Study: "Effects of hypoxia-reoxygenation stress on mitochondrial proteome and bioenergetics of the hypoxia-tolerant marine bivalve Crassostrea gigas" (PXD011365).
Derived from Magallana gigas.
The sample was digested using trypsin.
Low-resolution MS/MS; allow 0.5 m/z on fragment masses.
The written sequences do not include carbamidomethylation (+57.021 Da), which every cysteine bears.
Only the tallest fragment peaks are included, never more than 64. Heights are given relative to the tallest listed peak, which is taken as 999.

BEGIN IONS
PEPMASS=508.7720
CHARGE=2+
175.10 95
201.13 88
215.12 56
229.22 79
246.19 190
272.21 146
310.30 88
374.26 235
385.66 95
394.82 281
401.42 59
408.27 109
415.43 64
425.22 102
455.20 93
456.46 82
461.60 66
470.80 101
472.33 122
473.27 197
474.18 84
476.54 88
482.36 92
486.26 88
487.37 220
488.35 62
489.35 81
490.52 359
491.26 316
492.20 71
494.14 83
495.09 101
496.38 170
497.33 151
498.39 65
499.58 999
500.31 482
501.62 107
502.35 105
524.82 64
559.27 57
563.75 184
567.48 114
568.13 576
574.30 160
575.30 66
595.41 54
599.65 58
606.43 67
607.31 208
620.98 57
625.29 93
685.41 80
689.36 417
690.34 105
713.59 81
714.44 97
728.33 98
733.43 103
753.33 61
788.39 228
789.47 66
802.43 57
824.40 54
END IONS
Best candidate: EVVDSLQAR
Reliability: very high
Lower-ranked matches: n/a
Formula: C42H73N13O16
Monoisotopic mass: 1015.5298 Da
Error: -0.4 ppm
Backbone bonds with an ion: 7 of 8
From protein: Gamma-glutamyltranspeptidase 1 (A0A8W8LF55)
Protein positions: 577-585
Observed mass: 1015.529 Da
Explained peaks:
175.10,y1+
201.13,a2+
246.19,y2+
374.26,y3+
394.82,y7++
425.22,b4-H2O+
487.37,y4+
488.35,y4+ iso1
499.58,parent-H2O++
574.30,y5+
575.30,y5+ iso1
625.29,b6-H2O+
689.36,y6+
690.34,y6+ iso1
753.33,b7-H2O+
788.39,y7+
789.47,y7+ iso1
824.40,b8-H2O+